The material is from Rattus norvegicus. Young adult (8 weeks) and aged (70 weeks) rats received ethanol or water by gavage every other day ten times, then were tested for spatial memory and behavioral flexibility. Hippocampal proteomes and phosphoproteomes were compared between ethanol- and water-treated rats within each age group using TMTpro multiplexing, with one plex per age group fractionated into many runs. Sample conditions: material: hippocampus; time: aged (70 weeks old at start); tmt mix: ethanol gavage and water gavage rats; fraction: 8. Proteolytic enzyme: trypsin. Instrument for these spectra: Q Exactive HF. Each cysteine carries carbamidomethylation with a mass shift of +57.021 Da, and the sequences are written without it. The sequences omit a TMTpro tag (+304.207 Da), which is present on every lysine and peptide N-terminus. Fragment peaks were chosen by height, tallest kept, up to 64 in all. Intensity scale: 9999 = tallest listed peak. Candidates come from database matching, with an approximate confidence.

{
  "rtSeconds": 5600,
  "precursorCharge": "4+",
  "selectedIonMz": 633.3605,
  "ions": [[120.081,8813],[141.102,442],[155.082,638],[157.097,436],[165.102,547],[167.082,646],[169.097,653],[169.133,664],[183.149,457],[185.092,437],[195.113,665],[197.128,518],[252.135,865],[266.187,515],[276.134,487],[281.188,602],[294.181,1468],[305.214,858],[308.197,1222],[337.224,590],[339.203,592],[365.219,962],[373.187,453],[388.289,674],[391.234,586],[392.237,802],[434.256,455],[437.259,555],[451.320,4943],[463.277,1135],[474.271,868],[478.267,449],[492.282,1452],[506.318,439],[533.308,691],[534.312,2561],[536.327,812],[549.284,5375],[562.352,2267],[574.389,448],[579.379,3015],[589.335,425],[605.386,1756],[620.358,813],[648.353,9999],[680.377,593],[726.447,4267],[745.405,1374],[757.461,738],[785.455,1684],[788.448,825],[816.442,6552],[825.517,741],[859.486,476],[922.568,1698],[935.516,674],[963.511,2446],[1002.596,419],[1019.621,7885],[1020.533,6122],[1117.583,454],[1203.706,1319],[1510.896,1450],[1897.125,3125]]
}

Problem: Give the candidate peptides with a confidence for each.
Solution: EDVPAFGPPLPSPPVFQK, 0.99

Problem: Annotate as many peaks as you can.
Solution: immonium F at 120.081, internal-PA-CO at 141.102, internal-GP at 155.082, internal-PS-CO at 157.097, internal-PS-H2O at 167.082, internal-PA at 169.097, internal-VP-CO at 169.133, internal-PS at 185.092, internal-PP at 195.113, internal-VP at 197.128, internal-GPP at 252.135, internal-FQ at 276.134, internal-PPV at 294.181, whole tag at 305.214, internal-PPL at 308.197, internal-GPPL at 365.219, internal-PAFG at 373.187, b1 at 434.256, y1 at 451.320, internal-PSPPV at 478.267, internal-PPLPS at 492.282, b2 at 549.284, y2-NH3 at 562.352, y2 at 579.379, internal-PPLPSP at 589.335, a3 at 620.358, b3 at 648.353, y3 at 726.447, b4 at 745.405, a5 at 788.448, b5 at 816.442, y4 at 825.517, y5 at 922.568, a6 at 935.516, b6 at 963.511, y6-NH3 at 1002.596, y6 at 1019.621, b7 at 1020.533, b8 at 1117.583, y8 at 1203.706, y11 at 1510.896

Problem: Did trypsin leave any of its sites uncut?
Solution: Zero.

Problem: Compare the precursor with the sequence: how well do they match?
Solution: The mass error is 0.0 ppm, as the calculated m/z is 633.3605.

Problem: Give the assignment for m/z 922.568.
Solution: At m/z 922.568 the ion is y5, which denotes the last 5 residues (PVFQK), charge 1+.